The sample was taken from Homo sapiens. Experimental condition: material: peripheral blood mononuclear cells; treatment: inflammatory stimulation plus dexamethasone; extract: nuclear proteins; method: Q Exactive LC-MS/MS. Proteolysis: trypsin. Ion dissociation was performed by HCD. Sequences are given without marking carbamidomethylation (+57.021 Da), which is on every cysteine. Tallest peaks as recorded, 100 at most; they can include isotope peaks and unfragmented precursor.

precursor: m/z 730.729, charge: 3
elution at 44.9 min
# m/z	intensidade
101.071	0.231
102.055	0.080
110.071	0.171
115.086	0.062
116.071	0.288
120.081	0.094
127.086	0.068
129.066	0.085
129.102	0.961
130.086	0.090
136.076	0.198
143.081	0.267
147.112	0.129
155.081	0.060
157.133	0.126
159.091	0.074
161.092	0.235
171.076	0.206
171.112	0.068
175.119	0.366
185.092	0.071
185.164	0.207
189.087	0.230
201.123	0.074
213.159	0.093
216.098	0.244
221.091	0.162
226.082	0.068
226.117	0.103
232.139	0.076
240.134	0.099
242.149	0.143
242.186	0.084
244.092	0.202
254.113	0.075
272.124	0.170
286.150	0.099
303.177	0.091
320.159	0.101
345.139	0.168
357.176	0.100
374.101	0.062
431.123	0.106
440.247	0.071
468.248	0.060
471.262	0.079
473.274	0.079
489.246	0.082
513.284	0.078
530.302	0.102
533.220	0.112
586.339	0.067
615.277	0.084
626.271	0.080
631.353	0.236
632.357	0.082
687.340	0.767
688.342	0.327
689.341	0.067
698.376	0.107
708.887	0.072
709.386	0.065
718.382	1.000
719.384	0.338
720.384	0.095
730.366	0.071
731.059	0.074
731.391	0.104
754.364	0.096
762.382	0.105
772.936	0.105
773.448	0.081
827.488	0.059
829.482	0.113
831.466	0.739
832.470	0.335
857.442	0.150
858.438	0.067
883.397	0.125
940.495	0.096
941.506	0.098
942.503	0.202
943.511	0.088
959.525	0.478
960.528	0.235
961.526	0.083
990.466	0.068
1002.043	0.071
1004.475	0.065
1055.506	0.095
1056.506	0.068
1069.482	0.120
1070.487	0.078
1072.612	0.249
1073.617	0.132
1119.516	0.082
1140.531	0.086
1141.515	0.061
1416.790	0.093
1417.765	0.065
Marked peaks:
y(6) 718.382
y(7) 831.466
y(8) 959.525
y(1) 175.119
y(6) 13C 719.384
y(7) 13C 832.470
y(9) 1072.612
y(5) 631.353
a(2) 161.092
y(8) 13C 960.528
immonium Q 101.071
b(2) 189.087
b(2)-H2O 171.076
y(8)-NH3 942.503
b(3)-H2O 272.124
internal TNE 345.139
y(9) 13C 1073.617
y(14)++ 829.482
b(5) 533.220
y(13)++ 772.936
y(4) 530.302
internal NEL 357.176
y(2)-NH3 286.150
y(8)-H2O 941.506
y(6) 13C2 720.384
y(12) 1416.790
y(2) 303.177
y(8)-NH3 13C 943.511
y(8) 13C2 961.526
y(5) 13C 632.357
immonium E 102.055
internal KSEK 473.274
y(8)-H2O++ 471.262
y(4)-NH3 513.284
y(12)++ 708.887
b(9) 990.466
y(12)++ 13C 709.386
Peptide: STTNELKSEKLQISTNLQR
Match confidence: very strong, 99%
Close rivals: none close
Formula: C91H160N28O34; Intensity explained: 47%; Cleavages seen: 13 of 18; Species: Homo sapiens